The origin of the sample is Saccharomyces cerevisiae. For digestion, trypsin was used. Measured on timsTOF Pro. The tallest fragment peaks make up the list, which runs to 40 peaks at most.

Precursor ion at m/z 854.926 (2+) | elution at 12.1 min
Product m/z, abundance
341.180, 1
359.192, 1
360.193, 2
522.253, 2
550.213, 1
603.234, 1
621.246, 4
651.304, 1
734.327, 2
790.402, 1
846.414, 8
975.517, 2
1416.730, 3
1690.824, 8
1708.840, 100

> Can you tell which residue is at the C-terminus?
K, lysine.

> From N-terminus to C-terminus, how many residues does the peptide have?
14 residues long.

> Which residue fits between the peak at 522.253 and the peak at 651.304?
The residue matching the gap of 129.051 is glutamate (E), residue mass 129.043.

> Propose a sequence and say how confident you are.
EYQEAIKPVEYPDK (confidence 99%)

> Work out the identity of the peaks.
359.19 -> y3 +PDK, 522.25 -> y4 +Y, 651.30 -> y5 +E, 975.52 -> y8 +KPV, 1416.73 -> y12, 790.40 -> y13^2+ +Y, 550.21 -> b4, 621.25 -> b5 +A, 734.33 -> b6 +I, 341.18 -> y3-18, 603.23 -> b5-18, 846.41 -> p-17^2+, 1708.84 -> p